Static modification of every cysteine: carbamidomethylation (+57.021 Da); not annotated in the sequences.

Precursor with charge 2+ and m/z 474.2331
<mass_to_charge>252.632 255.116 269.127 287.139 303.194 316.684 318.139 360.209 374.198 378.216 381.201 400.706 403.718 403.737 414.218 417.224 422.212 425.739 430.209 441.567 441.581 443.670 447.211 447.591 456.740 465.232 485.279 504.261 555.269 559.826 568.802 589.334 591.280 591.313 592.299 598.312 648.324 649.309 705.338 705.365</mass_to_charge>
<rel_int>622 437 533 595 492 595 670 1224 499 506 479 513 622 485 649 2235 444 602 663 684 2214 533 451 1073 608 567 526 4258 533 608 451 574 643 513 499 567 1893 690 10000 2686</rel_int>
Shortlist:
#1 EIGGSSGGAGR [90%]
PTMs: none
Molecular formula: C36H62N14O16
Calculated mass: 946.4468 Da
Matched intensity: 52%
Bond coverage: 6 of 10
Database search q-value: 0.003
Interpreted peaks: [(705.338, "y9"), (504.261, "y6"), (417.224, "y5"), (648.324, "y8"), (360.209, "y4"), (591.280, "y7"), (252.632, "y6++"), (287.139, "y7-H2O++"), (465.232, "prec-H2O++"), (400.706, "y10-H2O++")]

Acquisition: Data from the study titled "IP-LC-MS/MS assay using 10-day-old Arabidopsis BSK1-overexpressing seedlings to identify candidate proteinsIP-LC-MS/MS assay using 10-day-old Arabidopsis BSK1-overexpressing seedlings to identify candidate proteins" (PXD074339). The material is from Arabidopsis thaliana. Experimental condition: material: seedlings; time: 10 days; extract: anti-GFP immunoprecipitation. Digestion was done with trypsin. Instrument = timsTOF Pro; fragmentation = CID.